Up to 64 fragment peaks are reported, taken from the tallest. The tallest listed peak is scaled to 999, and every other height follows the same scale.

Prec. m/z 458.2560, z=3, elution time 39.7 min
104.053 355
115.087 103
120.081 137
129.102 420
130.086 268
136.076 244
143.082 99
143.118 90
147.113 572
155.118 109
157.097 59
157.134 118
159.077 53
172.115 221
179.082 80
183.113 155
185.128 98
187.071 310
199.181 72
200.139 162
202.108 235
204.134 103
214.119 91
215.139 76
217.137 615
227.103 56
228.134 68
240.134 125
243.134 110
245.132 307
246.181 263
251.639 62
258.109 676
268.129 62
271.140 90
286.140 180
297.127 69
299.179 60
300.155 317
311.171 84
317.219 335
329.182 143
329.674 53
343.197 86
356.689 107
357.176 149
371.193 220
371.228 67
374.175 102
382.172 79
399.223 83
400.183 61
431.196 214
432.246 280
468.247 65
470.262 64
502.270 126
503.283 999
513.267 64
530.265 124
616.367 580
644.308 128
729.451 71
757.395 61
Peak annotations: 147.113 -> y(1), 246.181 -> y(2), 317.219 -> y(3), 432.246 -> y(4), 503.283 -> y(5), 616.367 -> y(6), 729.451 -> y(7), 245.132 -> b(2), 374.175 -> b(3), 431.196 -> b(4), 530.265 -> b(5), 644.308 -> b(6), 757.395 -> b(7), 129.102 -> y(1)-H2O, 130.086 -> y(1)-NH3, 217.137 -> a(2), 502.270 -> a(5), 157.097 -> int(GV), 157.134 -> int(LA-CO), 159.077 -> int(EG-CO), 185.128 -> int(LA), 187.071 -> int(EG), 200.139 -> int(NI-CO), 214.119 -> int(VN), 215.139 -> int(LE-CO), 228.134 -> int(NI), 243.134 -> int(LE), 258.109 -> int(ADA), 268.129 -> int(EGV-H2O), 271.140 -> int(GVN), 286.140 -> int(EGV), 300.155 -> int(LEG), 357.176 -> int(ADAV), 371.193 -> int(LADA), 399.223 -> int(LEGV), 400.183 -> int(EGVN), 104.053 -> Imm-M
Call: MLEGVNILADAVK
Probability: 99%
Other contenders: none found
Formula: C60H105N15O19S
Theoretical neutral mass: 1371.7432 Da
Source protein: Chaperonin GroEL (groL, A0ABD4KMS5)
Residues: 16-28
Order taken from the database: M1-L2

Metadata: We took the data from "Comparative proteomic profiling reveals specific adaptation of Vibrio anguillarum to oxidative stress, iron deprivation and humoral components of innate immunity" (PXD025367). The sample analysed here came from Vibrio anguillarum. Proteins were proteolysed with trypsin. Fragmentation was carried out by HCD, with Q Exactive as the instrument.